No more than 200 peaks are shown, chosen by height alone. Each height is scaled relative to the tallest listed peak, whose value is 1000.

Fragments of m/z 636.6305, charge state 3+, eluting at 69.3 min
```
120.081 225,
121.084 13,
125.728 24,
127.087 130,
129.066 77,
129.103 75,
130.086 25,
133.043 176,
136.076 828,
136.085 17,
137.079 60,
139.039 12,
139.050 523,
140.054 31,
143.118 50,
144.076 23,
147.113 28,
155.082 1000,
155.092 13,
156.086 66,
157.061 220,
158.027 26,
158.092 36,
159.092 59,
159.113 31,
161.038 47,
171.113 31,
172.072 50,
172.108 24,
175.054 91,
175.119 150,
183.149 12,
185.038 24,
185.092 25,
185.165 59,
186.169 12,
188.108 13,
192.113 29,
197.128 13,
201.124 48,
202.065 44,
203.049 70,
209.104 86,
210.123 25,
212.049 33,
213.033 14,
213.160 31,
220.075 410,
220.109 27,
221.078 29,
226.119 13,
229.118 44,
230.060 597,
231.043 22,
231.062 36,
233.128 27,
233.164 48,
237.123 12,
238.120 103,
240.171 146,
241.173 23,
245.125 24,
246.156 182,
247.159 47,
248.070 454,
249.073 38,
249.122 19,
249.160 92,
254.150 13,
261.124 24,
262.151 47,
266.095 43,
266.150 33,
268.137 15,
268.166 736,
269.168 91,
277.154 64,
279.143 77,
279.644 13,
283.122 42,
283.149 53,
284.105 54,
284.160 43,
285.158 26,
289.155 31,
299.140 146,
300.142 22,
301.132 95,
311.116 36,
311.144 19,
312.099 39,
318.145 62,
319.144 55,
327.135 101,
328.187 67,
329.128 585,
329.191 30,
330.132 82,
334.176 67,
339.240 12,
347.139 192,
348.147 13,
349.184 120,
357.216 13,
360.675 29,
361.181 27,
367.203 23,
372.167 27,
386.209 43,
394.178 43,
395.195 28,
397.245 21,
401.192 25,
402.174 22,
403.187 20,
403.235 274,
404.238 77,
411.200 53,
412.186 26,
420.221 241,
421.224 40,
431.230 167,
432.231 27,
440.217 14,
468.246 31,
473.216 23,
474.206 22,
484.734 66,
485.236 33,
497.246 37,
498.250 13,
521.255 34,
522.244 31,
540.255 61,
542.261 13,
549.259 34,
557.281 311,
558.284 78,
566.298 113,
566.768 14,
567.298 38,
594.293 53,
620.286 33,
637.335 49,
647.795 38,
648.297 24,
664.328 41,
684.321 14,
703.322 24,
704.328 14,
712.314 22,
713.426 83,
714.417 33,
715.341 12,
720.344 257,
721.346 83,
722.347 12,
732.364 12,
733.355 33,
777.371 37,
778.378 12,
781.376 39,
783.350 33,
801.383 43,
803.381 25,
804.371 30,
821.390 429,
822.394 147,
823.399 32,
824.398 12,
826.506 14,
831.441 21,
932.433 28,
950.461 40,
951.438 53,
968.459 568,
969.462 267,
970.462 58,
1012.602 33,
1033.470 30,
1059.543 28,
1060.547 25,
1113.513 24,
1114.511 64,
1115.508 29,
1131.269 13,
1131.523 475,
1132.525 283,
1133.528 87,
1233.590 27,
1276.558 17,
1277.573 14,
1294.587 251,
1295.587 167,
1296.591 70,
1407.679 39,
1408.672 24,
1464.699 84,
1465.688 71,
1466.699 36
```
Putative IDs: {"C[+57.0215]SVPGLYYFTYHASSR": "very strong"}
Chemical formula: C87H122N22O25S
Calculated mass: 1906.8672 Da
Share of listed intensity explained: 71%
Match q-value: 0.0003
Fragment ions: PG internal (155.082); immonium Y (136.076); PGL internal (268.166); b2-H2O (230.060); b3-H2O (329.128); y8 (968.459); y9 (1131.523); b2 (248.070); y7 (821.390); a2 (220.075); y5 (557.281); y9 isotope (1132.525); y8 isotope (969.462); y6 (720.344); y10 (1294.587); y4 (420.221); immonium F (120.081); b3 (347.139); a1 (133.043); PGLY internal (431.230); y10 isotope (1295.587); y1 (175.119); y7 isotope (822.394); YY-CO internal (299.140); PG-CO internal (127.087); y3 (349.184); YY internal (327.135); YH internal (301.132); LY-CO internal (249.160); PGL internal isotope (269.168); y9 2nd isotope (1133.528); HA internal (209.104); y12 (1464.699); y6 isotope (721.346); b3-H2O isotope (330.132); y5 isotope (558.284); y5++ (279.143); y10 2nd isotope (1296.591); GLY internal (334.176); PG internal isotope (156.086); y8++ (484.734); LY internal (277.154); y5-NH3 (540.255); immonium Y isotope (137.079); y8 2nd isotope (970.462); a3 (319.144); y7++ (411.200); PGLYY internal (594.293); y8-NH3 (951.438); GL-CO internal (143.118); y2 (262.151); SVP internal (284.160); YFT-H2O internal (394.178); y4 isotope (421.224); y13++ (781.376); y11 (1407.679); b2 isotope (249.073); y10++ (647.795); y1-NH3 (158.092); b2-H2O isotope (231.062); y13+++ (521.255); y8++ isotope (485.236); SVP-H2O internal (266.150); y7 2nd isotope (823.399); GL internal (171.113); y7-NH3 (804.371); y6++ (360.675); a2 isotope (221.078); YHA internal (372.167); PGLY internal isotope (432.231); YFT internal (412.186); y7-H2O (803.381); y10++ isotope (648.297); y11 isotope (1408.672); y6-NH3 (703.322); y2-NH3 (245.125); y9-H2O (1113.513); TYHA internal (473.216); YY-CO internal isotope (300.142); YYF internal (474.206); FT internal (249.122); LYY internal (440.217); y6-NH3 isotope (704.328); y5++ isotope (279.644); immonium F isotope (121.084); VPG internal (254.150); VP internal (197.128); y6 2nd isotope (722.347); y7 3rd isotope (824.398)

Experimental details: The digestion used trypsin. Mass spectrometer Q Exactive, fragmentation HCD.